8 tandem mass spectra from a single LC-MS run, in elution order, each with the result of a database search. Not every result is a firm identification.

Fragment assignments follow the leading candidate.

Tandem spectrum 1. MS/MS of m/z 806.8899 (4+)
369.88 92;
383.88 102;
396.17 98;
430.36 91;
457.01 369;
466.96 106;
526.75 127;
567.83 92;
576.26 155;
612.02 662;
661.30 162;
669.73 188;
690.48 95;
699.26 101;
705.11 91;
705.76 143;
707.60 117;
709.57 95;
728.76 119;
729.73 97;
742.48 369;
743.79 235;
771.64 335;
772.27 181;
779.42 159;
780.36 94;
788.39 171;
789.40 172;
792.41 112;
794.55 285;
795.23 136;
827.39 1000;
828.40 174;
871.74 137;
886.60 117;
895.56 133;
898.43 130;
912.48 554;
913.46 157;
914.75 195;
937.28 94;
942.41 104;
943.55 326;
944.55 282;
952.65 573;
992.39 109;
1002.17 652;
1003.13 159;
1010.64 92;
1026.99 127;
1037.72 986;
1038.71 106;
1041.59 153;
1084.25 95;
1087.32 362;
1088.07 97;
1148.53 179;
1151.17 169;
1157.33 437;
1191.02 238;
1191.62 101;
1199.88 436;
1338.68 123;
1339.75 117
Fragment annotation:
430.36	y4
912.48	y8
457.01	y8++
1041.59	y9
1338.68	y12
952.65	y17++
1002.17	y18++
1037.72	y19++
1087.32	y20++
1151.17	y21++
1199.88	y22++
827.39	b7
526.75	b9++
576.26	b10++
612.02	b11++
992.39	b18++
1157.33	b21++
396.17	b3-NH3
943.55	y17-H2O++ or b17++
828.40	b7 M+1
913.46	y8 M+1
1339.75	y12 M+1
Candidate sequences:
  QRQQQSAPQVAVN(+0.98)GHQQPEAEPQQEPEGK - probable
Modifications: deamidation on N13
Stretches of unproven order: Q1-A7, N13-Q17, E19-A20, P22-E25, P26-K29

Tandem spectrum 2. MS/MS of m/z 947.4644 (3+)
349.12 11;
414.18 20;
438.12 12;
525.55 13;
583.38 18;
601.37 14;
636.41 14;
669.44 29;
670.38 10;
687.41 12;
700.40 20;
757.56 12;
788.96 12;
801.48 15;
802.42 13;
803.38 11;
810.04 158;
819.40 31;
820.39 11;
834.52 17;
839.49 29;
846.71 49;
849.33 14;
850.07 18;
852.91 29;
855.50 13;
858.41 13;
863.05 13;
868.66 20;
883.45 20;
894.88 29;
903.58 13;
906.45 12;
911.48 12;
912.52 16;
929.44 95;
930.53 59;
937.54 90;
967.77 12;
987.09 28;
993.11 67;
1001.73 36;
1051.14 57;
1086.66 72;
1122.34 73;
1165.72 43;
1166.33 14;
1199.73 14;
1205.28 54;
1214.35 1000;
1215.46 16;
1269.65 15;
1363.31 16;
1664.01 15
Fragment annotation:
868.66	y8
937.54	y18++
1001.73	y19++
1051.14	y20++
1086.66	y21++
1122.34	y22++
1165.72	y23++
1214.35	y24++
810.04	y24+++
414.18	b4
669.44	b7
839.49	b9
987.09	b20++
929.44	y18-NH3++
1205.28	y24-H2O++
670.38	b7 M+1
Candidate sequences:
  GDIQPSAAVQPLSH(+57.02)PSGSGEPEAQQPAK - unlikely
  GDIQPSAAVQPLSHPSGSGE(+57.02)PEAQQPAK - unlikely
Too few site-determining ions to place the modification firmly.

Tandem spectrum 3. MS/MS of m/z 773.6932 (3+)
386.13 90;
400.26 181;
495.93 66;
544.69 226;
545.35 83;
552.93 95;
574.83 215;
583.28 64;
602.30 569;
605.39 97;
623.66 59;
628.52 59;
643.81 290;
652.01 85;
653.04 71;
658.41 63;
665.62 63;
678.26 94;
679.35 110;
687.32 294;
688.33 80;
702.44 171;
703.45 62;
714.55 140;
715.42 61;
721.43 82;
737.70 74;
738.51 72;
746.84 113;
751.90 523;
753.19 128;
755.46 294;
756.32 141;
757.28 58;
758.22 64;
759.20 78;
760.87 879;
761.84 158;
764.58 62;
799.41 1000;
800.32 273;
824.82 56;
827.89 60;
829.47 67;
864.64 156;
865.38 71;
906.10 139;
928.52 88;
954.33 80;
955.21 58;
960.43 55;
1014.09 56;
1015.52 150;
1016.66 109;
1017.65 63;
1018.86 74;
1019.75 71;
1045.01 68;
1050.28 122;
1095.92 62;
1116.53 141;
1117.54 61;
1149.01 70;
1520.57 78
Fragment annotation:
605.39	y5
702.44	y6
799.41	y7
400.26	y7++
928.52	y8
1015.52	y9
1116.53	y10
865.38	y15++
602.30	b9++
1520.57	b12
760.87	b12++
643.81	b10-H2O++
687.32	b11-H2O++
751.90	b12-H2O++
544.69	b8++ or y14+++
703.45	y6 M+1
800.32	y7 M+1
1016.66	y9 M+1
1117.54	y10 M+1
Candidate sequences:
  (+57.02)-NRDFVHFDDTSEPPTETVR - unlikely
  NRDFVH(+57.02)FDDTSEPPTETVR - unlikely
  NRD(+57.02)FVHFDDTSEPPTETVR - unlikely
Too few site-determining ions to place the modification firmly.

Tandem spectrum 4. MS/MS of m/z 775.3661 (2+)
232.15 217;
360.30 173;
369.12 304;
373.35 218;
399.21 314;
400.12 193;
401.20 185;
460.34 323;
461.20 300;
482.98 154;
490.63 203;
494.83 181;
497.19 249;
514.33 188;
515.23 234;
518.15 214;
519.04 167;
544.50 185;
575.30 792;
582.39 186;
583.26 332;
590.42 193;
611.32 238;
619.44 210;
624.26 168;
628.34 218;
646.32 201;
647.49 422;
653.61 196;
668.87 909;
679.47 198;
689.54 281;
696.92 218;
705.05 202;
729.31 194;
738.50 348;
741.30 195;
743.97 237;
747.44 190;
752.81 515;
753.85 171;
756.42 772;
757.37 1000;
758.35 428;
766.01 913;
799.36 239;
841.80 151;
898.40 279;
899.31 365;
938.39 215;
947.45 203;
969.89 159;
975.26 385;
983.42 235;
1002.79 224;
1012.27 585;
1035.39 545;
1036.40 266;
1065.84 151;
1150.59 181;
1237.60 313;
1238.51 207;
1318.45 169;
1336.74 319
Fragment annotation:
232.15	y2
575.30	y5
738.50	y6
898.40	y7
1035.39	y8
518.15	y8++
1150.59	y9
1237.60	y10
619.44	y10++
1336.74	y11
668.87	y11++
515.23	b5
975.26	b8
1318.45	b11
460.34	y4-H2O
497.19	b5-H2O
766.01	p-H2O++
1036.40	y8 M+1
1238.51	y10 M+1
Candidate sequences:
  (+57.02)-GVVSDHC(+57.02)YPFVGR - likely

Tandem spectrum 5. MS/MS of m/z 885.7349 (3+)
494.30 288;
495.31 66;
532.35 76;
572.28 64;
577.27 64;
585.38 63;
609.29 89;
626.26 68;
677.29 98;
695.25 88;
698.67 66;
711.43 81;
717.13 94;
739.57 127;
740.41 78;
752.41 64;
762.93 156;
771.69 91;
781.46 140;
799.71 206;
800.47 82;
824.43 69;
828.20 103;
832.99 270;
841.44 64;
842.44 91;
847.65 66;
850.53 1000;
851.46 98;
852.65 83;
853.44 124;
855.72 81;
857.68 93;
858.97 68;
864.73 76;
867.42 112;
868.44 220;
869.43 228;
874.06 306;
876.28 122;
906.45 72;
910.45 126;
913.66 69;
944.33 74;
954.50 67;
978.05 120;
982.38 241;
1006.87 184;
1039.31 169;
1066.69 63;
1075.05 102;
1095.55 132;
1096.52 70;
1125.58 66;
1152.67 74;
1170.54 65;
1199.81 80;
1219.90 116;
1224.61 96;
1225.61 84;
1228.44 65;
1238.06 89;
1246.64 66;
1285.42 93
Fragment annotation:
853.44	y8
982.38	y9
1095.55	y10
1224.61	y11
762.93	y13++
876.28	y15++
1075.05	y18++
1125.58	y19++
626.26	b5-H2O
1228.44	b10-H2O
1096.52	y10 M+1
1225.61	y11 M+1
Candidate sequences:
  EEFTHTC(+57.02)PEDK(+57.02)EIENTYASVAK - unlikely
  EEFTH(+57.02)TC(+57.02)PEDKEIENTYASVAK - unlikely
  EEFTHTC(+57.02)PED(+57.02)KEIENTYASVAK - unlikely
  EEFTHTC(+57.02)PEDKEIE(+57.02)NTYASVAK - unlikely
Too few site-determining ions to place the modification firmly.

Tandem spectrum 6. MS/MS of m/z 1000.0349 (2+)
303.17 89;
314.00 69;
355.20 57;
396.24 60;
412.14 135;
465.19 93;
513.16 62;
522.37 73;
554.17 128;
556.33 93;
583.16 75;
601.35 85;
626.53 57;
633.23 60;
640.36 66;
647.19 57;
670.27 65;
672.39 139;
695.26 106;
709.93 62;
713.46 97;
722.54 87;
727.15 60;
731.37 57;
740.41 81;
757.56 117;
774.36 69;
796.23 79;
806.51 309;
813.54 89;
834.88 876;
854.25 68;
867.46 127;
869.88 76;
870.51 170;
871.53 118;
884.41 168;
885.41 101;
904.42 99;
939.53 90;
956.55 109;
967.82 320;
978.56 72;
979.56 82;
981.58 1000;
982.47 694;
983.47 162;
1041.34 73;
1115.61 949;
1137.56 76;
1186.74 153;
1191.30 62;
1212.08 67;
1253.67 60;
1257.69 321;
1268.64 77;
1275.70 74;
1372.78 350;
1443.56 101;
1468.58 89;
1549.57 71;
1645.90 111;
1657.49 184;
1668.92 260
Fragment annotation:
806.51	y7
1115.61	y10
1186.74	y11
1257.69	y12
1372.78	y13
722.54	y14++
1668.92	y16
834.88	y16++
556.33	b4
813.54	b7
884.41	b8
981.58	b9
713.46	y14-H2O++
796.23	b7-NH3
867.46	b8-NH3
1275.70	b12-NH3
303.17	a2
885.41	b8 M+1
982.47	b9 M+1
Candidate sequences:
  (+57.02)-C(+57.02)LPQADAAPLVVQVHPAR - unlikely

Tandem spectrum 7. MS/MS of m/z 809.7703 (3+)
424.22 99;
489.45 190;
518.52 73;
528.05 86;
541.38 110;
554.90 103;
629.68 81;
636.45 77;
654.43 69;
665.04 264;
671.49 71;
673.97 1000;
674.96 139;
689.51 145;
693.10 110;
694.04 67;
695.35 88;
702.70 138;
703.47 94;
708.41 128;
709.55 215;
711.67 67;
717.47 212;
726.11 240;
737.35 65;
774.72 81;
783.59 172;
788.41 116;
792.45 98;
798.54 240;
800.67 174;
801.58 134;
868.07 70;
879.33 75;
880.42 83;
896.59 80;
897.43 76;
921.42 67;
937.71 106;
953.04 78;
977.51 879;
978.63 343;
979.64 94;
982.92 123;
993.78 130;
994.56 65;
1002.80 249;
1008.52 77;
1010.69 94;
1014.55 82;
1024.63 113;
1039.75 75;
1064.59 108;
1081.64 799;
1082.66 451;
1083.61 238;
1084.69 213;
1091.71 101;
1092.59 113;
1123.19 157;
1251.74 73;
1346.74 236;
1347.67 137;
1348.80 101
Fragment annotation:
424.22	y3
783.59	y6
977.51	y8
489.45	y8++
1091.71	y9
1346.74	y12
673.97	y12++
709.55	y13++
1008.52	y18++
654.43	b5
1010.69	b8
1081.64	b9
726.11	b13++
774.72	b14++
896.59	b16++
953.04	b17++
1002.80	b18++
541.38	b4 or b9++
880.42	y7 or b7-NH3
978.63	y8 M+1
1082.66	b9 M+1
1347.67	y12 M+1
Candidate sequences:
  (+57.02)-KPEELKDLAPGTNPPFLVYNK - unlikely
  K(+57.02)PEELKDLAPGTNPPFLVYNK - unlikely
  KPE(+57.02)ELKDLAPGTNPPFLVYNK - unlikely
Too few site-determining ions to place the modification firmly.

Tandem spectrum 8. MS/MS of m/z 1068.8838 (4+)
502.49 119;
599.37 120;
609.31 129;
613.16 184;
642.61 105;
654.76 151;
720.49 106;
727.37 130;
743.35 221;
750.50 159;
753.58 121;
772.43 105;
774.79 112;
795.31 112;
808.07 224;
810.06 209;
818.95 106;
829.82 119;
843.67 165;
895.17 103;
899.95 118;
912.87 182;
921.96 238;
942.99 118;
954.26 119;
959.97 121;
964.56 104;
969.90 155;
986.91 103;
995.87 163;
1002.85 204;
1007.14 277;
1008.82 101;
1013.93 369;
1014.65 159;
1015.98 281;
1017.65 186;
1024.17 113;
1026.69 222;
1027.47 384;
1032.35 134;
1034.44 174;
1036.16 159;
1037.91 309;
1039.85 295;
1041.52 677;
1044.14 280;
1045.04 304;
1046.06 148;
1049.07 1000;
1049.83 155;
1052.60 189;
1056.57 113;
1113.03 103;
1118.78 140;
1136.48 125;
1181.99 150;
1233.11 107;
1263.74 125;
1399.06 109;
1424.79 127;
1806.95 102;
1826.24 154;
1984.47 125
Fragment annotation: no assignments
Candidate sequences: unidentified

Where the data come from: The sample was sourced from Canis lupus familiaris. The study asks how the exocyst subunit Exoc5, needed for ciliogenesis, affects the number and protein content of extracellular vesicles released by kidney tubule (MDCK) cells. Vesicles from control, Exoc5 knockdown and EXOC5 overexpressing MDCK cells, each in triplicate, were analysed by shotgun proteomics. EVs from conditioned medium isolated by differential ultracentrifugation (143,000 x g); reduced, alkylated, trypsin-digested with deoxycholate, Strata-X cleanup; nano-LC C18 5–50% acetonitrile gradient on Orbitrap Elite. Sample conditions: strain: MDCK; material: extracellular vesicles from conditioned medium; medium: MEM with 5% exosome-depleted FBS; extract: ultracentrifugation pellet, tryptic digest. Cleaved with trypsin. Analysis was carried out on LTQ Orbitrap Elite. Fragment m/z values are accurate only to about 0.5.